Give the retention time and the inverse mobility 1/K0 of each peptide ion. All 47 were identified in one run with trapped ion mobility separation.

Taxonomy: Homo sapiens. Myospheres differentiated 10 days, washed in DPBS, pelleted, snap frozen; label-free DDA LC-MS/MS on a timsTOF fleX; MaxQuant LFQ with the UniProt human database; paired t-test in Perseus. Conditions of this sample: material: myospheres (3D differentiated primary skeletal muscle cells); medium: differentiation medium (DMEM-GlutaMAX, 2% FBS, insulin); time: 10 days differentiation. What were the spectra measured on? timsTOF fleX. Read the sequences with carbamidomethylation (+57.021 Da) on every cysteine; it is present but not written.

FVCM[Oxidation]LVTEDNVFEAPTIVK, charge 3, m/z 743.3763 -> 1/K0 0.944, RT 36.1 min
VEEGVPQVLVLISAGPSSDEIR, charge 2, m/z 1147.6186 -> 1/K0 1.233, RT 41.3 min
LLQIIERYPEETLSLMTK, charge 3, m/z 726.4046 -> 1/K0 0.872, RT 36.6 min
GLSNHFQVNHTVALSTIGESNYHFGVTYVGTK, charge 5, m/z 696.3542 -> 1/K0 0.919, RT 29.9 min
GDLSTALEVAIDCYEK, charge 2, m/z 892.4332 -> 1/K0 1.078, RT 39.5 min
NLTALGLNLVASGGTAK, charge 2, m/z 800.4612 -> 1/K0 1.028, RT 34.7 min
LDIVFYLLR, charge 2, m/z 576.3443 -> 1/K0 0.882, RT 42.0 min
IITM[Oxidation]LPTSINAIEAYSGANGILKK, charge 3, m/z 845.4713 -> 1/K0 1.057, RT 36.3 min
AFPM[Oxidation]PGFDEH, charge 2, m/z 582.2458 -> 1/K0 0.858, RT 23.9 min
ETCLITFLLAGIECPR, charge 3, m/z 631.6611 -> 1/K0 0.902, RT 42.1 min
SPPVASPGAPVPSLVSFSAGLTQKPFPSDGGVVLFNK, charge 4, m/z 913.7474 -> 1/K0 1.085, RT 41.2 min
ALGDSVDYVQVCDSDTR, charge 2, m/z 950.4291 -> 1/K0 1.078, RT 24.6 min
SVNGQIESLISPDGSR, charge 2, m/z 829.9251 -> 1/K0 1.016, RT 30.4 min
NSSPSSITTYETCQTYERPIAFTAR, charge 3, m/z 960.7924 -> 1/K0 0.992, RT 27.3 min
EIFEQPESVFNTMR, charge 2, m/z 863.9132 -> 1/K0 1.042, RT 33.7 min
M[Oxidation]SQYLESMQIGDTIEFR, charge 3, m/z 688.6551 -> 1/K0 0.911, RT 34.3 min
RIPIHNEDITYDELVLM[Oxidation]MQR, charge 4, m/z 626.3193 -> 1/K0 0.901, RT 31.3 min
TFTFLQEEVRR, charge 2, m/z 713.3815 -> 1/K0 0.974, RT 26.8 min
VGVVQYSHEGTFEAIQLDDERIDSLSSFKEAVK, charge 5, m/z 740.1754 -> 1/K0 0.964, RT 32.8 min
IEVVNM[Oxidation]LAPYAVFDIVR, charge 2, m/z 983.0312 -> 1/K0 1.150, RT 41.9 min
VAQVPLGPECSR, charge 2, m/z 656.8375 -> 1/K0 0.923, RT 19.6 min
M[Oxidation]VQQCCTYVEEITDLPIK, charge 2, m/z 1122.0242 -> 1/K0 1.192, RT 34.9 min
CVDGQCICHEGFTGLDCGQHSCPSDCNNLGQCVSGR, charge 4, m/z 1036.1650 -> 1/K0 1.043, RT 22.8 min
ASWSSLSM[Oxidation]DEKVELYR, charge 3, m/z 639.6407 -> 1/K0 0.879, RT 26.8 min
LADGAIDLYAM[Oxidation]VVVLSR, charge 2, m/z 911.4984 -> 1/K0 1.091, RT 41.4 min
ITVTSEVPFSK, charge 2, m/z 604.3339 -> 1/K0 0.869, RT 25.2 min
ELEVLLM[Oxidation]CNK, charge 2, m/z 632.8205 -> 1/K0 0.897, RT 26.8 min
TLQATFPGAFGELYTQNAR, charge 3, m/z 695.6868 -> 1/K0 0.966, RT 35.9 min
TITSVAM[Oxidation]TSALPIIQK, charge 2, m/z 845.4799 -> 1/K0 1.069, RT 30.4 min
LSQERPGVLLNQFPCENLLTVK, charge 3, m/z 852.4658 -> 1/K0 0.950, RT 34.6 min
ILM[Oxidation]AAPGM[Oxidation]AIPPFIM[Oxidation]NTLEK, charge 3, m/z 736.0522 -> 1/K0 0.887, RT 37.0 min
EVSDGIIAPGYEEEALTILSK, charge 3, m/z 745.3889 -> 1/K0 0.945, RT 41.0 min
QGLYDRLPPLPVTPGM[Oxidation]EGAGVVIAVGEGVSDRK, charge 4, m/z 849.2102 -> 1/K0 1.068, RT 35.9 min
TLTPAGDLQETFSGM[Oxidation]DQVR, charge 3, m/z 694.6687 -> 1/K0 0.925, RT 29.9 min
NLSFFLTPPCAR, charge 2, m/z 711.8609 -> 1/K0 0.948, RT 36.1 min
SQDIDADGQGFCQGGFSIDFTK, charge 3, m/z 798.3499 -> 1/K0 0.905, RT 33.8 min
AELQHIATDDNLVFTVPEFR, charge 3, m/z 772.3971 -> 1/K0 0.884, RT 35.2 min
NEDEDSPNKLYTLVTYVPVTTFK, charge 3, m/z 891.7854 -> 1/K0 0.976, RT 38.0 min
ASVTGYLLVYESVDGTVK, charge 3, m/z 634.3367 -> 1/K0 0.902, RT 37.2 min
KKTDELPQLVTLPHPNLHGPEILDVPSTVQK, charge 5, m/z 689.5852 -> 1/K0 0.982, RT 31.9 min
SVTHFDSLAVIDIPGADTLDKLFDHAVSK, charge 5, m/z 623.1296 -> 1/K0 0.893, RT 41.4 min
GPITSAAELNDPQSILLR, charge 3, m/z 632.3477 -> 1/K0 0.864, RT 34.2 min
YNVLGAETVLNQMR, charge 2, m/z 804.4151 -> 1/K0 1.022, RT 33.9 min
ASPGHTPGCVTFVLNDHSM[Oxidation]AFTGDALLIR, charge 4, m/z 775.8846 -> 1/K0 0.993, RT 33.3 min
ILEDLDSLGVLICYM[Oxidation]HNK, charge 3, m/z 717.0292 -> 1/K0 0.968, RT 37.8 min
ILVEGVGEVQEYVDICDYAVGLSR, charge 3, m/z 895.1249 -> 1/K0 1.069, RT 41.6 min
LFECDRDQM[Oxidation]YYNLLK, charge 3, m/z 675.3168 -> 1/K0 0.880, RT 29.5 min